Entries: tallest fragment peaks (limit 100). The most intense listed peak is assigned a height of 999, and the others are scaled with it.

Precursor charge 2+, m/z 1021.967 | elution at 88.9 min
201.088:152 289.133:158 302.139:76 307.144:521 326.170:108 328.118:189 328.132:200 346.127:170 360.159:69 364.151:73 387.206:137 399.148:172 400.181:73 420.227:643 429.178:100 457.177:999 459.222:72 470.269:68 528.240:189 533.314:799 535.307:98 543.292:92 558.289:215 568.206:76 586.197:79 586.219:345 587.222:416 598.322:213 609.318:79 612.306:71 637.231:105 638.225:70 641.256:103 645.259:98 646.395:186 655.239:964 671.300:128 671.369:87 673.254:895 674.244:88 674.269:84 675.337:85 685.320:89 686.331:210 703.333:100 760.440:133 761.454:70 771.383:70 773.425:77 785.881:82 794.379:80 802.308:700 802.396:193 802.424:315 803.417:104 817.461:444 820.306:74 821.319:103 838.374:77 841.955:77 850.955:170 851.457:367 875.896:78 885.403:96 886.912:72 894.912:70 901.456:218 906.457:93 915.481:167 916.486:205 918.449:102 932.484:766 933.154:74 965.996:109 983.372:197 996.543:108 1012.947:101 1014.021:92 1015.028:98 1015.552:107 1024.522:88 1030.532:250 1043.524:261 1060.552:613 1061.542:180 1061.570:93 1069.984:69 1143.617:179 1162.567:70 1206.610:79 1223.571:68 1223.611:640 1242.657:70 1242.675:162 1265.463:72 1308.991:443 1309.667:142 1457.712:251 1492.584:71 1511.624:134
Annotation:
- 201.088: internal AE
- 289.133: y2-H2O
- 307.144: y2
- 328.132: b3
- 346.127: internal EES
- 364.151: internal ESF
- 387.206: internal ILC(cam)
- 400.181: internal DGNL
- 420.227: y3
- 429.178: a4
- 457.177: b4
- 533.314: y4
- 568.206: b5-H2O
- 586.219: b5
- 612.306: y10^2
- 645.259: a6
- 646.395: y5
- 655.239: b6-H2O
- 673.254: b6
- 760.440: y6
- 802.308: b7-H2O
- 817.461: y7
- 820.306: b7
- 885.403: y15-NH3^2
- 932.484: y8
- 983.372: b8
- 1012.947: parent-H2O^2
- 1043.524: y9-NH3
- 1060.552: y9
- 1223.611: y10
- 1265.463: b11-H2O
- 1457.712: y12
- 1492.584: b13-H2O
Ranking:
- C(pyrocam)IAEESFYQDGNLILC(cam)K (confidence 70%)
Observed mass: 2041.919 Da

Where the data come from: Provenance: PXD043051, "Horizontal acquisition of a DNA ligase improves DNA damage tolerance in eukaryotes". The sample was sourced from Adineta vaga. Experimental condition: material: whole animal soluble protein extract. Protease for the digest: trypsin. These spectra were measured on timsTOF Pro.